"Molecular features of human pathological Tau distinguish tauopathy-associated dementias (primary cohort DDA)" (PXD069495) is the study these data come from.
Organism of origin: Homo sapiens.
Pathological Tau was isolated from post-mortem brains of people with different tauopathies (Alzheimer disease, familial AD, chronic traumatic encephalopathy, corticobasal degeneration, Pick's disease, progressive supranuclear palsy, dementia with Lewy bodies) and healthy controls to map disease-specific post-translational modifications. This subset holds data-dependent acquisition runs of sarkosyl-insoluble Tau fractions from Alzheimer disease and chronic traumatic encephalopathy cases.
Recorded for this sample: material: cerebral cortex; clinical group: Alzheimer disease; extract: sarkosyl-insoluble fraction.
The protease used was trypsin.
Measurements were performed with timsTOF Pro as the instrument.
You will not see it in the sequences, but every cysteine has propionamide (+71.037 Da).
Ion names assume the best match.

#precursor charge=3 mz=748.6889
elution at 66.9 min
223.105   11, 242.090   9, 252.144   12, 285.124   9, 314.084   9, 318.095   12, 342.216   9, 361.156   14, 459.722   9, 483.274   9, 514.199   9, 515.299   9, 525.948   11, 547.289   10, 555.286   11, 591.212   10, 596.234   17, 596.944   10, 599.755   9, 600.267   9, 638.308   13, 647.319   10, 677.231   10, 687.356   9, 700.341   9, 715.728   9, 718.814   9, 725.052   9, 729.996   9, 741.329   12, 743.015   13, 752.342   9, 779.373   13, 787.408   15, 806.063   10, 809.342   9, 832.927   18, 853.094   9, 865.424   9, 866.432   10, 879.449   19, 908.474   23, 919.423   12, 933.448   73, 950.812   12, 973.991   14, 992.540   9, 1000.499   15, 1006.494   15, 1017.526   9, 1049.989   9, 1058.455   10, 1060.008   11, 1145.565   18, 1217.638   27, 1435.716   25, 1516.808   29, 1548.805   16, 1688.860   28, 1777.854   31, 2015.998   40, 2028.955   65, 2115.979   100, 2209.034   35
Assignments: internal SDD at 318.095, precursor-NH3^3 at 743.015, y15^2 at 933.448, y17-NH3^2 at 1049.989, y11 at 1435.716, y12 at 1548.805, y16 at 2028.955, y17 at 2115.979
Rank 1: GASYSDDIYKEDFNELLHK, 0.90
Modifications: none
Molecular formula: C100H146N24O35
Monoisotopic mass: 2243.0382 Da
Precursor error: +3.0 ppm
Matched intensity: 29%
Source protein: WD repeat-containing protein 17 (WDR17, Q8IZU2)
Protein positions: 927-945
Precursor neutral mass: 2243.045 Da
Order not shown by the fragments: G1-A2, S5-D7, Y9-K19